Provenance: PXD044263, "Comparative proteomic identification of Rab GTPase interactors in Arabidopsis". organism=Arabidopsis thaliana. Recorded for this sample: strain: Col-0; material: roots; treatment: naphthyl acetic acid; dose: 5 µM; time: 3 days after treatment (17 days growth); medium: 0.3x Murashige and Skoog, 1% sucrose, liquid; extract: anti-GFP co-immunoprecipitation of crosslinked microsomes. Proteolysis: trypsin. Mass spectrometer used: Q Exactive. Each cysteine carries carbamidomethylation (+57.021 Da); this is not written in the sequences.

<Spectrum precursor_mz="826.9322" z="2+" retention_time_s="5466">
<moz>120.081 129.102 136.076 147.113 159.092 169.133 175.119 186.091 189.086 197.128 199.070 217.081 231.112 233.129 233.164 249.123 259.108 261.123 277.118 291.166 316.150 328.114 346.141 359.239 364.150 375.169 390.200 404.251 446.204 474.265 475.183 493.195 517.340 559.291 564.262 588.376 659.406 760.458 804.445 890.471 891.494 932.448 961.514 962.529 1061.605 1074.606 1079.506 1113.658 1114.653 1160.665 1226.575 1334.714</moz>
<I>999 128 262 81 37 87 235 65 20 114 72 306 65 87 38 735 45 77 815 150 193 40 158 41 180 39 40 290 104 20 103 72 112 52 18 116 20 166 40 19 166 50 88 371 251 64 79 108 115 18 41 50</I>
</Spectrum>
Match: FESEVVAMTAALLGSK
ID confidence: confident, 99%
Modifications: none | Elemental formula: C73H121N17O24S | Calculated monoisotopic mass: 1651.8491 Da | Explained intensity: 73% | Cleavages seen: 13 of 15 | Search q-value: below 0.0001 | Measured neutral mass: 1651.850 Da | Order not fixed by the main ion series: F1-E2, G14-S15
Peak annotations: 120.081 Imm-F | 129.102 y1-H2O | 147.113 y1 | 189.086 int ES-CO | 199.070 int ES-H2O | 217.081 int ES | 249.123 a2 | 259.108 b2-H2O | 277.118 b2 | 291.166 y3 | 316.150 int SEV | 346.141 b3-H2O | 364.150 b3 | 375.169 int AMTA | 404.251 y4 | 475.183 b4-H2O | 493.195 b4 | 517.340 y5 | 588.376 y6 | 659.406 y7 | 760.458 y8 | 891.494 y9 | 962.529 y10 | 1061.605 y11 | 1160.665 y12